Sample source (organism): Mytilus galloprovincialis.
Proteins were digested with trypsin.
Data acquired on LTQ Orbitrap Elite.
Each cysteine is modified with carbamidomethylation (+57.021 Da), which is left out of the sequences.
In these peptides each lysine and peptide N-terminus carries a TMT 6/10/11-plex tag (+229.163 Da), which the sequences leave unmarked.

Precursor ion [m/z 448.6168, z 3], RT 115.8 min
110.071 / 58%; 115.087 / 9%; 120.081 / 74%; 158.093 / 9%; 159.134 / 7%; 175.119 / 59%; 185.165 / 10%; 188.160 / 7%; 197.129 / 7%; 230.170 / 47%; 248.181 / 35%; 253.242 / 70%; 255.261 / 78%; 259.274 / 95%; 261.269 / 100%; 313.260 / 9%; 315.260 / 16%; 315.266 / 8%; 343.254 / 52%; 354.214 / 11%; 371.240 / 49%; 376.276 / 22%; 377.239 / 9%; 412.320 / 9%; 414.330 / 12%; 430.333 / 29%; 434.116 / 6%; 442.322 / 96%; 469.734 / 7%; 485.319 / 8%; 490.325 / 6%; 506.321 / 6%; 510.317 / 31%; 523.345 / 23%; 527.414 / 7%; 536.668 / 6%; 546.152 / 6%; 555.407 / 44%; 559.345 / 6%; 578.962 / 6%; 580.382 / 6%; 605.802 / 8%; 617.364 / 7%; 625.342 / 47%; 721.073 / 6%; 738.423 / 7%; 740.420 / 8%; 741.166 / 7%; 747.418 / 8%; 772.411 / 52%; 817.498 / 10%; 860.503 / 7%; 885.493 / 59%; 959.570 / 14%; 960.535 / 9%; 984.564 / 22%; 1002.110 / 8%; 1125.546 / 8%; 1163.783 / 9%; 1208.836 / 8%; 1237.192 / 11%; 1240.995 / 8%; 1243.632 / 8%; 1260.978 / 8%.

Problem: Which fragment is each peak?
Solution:
175.12: y1 +R
371.24: y3 +PV
343.25: b1 +L
442.32: b2 +V
555.41: b3 +L
817.50: b5 +FD
158.09: y1-NH3
354.21: y3-NH3
510.32: y4-NH3
625.34: y5-NH3
772.41: y6-NH3
885.49: y7-NH3
984.56: y8-NH3
315.26: a1
414.33: a2
527.41: a3
197.13: internal PV
120.08: imm. F
230.17: cleaved tag

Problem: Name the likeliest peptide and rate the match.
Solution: LVLFDRPVR
Confidence in the match: confident

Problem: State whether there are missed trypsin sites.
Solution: There are none.

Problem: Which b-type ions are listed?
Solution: b1, b2, b3 and b5.